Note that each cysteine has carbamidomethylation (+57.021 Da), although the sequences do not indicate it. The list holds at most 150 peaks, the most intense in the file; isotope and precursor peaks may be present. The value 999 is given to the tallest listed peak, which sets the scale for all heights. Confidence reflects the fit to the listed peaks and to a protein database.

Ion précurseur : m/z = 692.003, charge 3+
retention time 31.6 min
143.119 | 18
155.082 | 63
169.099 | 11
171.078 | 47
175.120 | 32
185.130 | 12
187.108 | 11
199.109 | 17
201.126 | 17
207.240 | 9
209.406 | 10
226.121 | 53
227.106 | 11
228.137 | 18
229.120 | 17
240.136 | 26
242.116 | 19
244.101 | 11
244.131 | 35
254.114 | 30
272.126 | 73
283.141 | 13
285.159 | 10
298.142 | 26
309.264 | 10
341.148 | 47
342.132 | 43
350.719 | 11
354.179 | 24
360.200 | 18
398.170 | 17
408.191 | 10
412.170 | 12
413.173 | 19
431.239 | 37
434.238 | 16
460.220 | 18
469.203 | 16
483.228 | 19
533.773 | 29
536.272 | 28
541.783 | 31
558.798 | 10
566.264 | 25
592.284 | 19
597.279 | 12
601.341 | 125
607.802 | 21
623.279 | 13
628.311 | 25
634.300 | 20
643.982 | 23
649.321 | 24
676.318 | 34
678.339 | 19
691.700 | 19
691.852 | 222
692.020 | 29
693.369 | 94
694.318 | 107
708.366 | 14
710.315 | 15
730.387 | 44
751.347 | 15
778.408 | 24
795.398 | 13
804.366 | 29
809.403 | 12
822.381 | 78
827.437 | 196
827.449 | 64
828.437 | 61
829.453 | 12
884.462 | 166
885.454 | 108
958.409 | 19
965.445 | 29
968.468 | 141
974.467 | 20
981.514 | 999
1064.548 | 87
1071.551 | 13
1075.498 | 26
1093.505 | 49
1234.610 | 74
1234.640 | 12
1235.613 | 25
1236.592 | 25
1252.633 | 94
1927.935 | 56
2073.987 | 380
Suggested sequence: GSPGADGPAGAPGTPGPQ(deam)GIAGQR
Reliability: 0.98
Lower-ranked matches: none
Modified residues: deamidation on Q18
Molecular formula: C86H136N28O32
Calculated mass: 2072.9875 Da
Matched intensity: 45%
Cleavages seen: 12 of 23
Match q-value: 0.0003
Source protein: Collagen alpha-1(I) chain (COL1A1, P02452)
Position in protein: 935-958
Annotation: 155.082: PG internal | 169.099: PA internal | 175.120: y1 | 185.130: IA internal | 199.109: TP internal | 226.121: PGA internal | 242.116: b3 | 283.141: GPAG internal | 341.148: PGAD internal | 360.200: y3 | 398.170: PGADG internal | 431.239: y4 | 541.783: y11^2 | 601.341: y6 | 710.315: b9 | 730.387: y7 | 795.398: y18^2 | 827.437: y8 | 828.437: y8 iso1 | 884.462: y9 | 981.514: y10 | 1064.548: y11-H2O | 1075.498: b14-H2O | 1093.505: b14

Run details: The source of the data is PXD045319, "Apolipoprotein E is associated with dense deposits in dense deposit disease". This one is from Homo sapiens. The sample: material: laser-microdissected glomeruli (FFPE kidney biopsy); clinical group: dense deposit disease. Digestion: trypsin.